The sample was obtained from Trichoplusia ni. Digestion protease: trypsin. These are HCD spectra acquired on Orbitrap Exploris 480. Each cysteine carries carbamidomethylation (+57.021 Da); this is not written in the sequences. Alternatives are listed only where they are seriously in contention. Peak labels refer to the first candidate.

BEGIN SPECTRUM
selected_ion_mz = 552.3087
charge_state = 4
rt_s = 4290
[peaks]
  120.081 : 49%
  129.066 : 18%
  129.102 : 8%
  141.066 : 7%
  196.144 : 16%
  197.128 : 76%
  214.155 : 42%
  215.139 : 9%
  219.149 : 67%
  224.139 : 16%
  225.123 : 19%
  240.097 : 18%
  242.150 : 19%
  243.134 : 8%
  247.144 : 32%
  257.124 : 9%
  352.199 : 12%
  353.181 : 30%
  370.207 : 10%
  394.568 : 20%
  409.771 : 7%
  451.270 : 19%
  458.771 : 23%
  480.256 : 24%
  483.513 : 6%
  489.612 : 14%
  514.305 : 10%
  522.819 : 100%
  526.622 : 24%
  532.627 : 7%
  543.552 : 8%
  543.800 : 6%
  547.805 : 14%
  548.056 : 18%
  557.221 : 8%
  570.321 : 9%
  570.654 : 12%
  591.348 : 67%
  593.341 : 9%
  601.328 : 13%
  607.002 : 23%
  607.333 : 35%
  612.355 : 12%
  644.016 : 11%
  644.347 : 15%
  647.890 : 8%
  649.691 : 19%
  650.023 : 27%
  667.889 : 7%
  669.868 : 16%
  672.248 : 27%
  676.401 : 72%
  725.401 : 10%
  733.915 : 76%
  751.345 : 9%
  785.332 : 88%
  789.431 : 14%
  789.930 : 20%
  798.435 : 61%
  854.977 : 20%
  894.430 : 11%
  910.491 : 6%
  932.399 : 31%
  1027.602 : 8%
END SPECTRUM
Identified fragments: 120.081: immonium F | 129.102: y1-H2O+ | 214.155: a2+ | 215.139: internal-LE-CO | 224.139: b2-H2O+ | 225.123: b2-NH3+ | 242.150: b2+ | 243.134: internal-LE | 257.124: internal-QQ | 352.199: b3-H2O+ | 353.181: b3-NH3+ | 370.207: b3+ | 394.568: y9+++ | 409.771: y6++ | 451.270: y11+++ | 480.256: b4-H2O+ | 489.612: y12+++ | 514.305: y8-NH3++ | 522.819: y8++ | 532.627: y13+++ | 547.805: prec-H2O++++ | 548.056: prec-NH3++++ | 570.321: y14+++ | 570.654: y14+++ isotope | 591.348: y9++ | 593.341: b5-H2O+ | 647.890: y10++ | 667.889: y11-NH3++ | 676.401: y11++ | 725.401: y12-NH3++ | 733.915: y12++ | 789.431: y13-H2O++ | 789.930: y13-H2O++ isotope | 798.435: y13++ | 854.977: y14++ | 894.430: b8-H2O+ | 910.491: y15-NH3++ | 1027.602: y8-NH3+
Candidates:
1. QLQQLEDGIHPEFLRRVK (firm)
Monoisotopic mass: 2205.2018 Da | Precursor mass error: +1.7 ppm | Intensity explained: 58%